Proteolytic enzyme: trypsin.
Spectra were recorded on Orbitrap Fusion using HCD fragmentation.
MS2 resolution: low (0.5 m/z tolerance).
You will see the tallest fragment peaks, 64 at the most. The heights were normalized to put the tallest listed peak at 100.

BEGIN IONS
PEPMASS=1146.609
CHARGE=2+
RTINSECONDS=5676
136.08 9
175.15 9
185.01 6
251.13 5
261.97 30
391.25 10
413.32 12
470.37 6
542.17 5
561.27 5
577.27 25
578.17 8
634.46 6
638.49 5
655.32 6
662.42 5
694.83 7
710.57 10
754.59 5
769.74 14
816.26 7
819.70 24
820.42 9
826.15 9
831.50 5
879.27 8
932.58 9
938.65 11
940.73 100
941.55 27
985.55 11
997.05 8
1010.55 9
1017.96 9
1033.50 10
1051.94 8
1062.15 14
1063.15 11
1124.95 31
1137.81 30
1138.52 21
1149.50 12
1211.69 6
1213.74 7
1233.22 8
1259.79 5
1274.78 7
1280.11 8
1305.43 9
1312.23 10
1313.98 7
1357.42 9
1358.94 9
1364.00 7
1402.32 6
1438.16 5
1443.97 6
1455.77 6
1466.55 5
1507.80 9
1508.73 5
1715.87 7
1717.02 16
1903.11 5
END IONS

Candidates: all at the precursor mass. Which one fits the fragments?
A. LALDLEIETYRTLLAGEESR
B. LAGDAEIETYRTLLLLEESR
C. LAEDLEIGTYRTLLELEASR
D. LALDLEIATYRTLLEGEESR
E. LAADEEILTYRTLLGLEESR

Best fit: D

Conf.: 0.99
Fragment annotation: 136.08 = imm(Y), 175.15 = y1+, 185.01 = b2+, 261.97 = y2+, 391.25 = y3+, 413.32 = b4+, 577.27 = y5+, 578.17 = y5+ isotope, 638.49 = b6-NH3+, 655.32 = b6+, 819.70 = y14++ or y7+, 932.58 = y8+, 940.73 = b9+ or y16++, 1033.50 = y9+, 1137.81 = p-H2O++, 1138.52 = p-NH3++, 1259.79 = b11+, 1455.77 = b13-H2O+, 1507.80 = y13-NH3+, 1508.73 = y13-NH3+ isotope, 1715.87 = b15+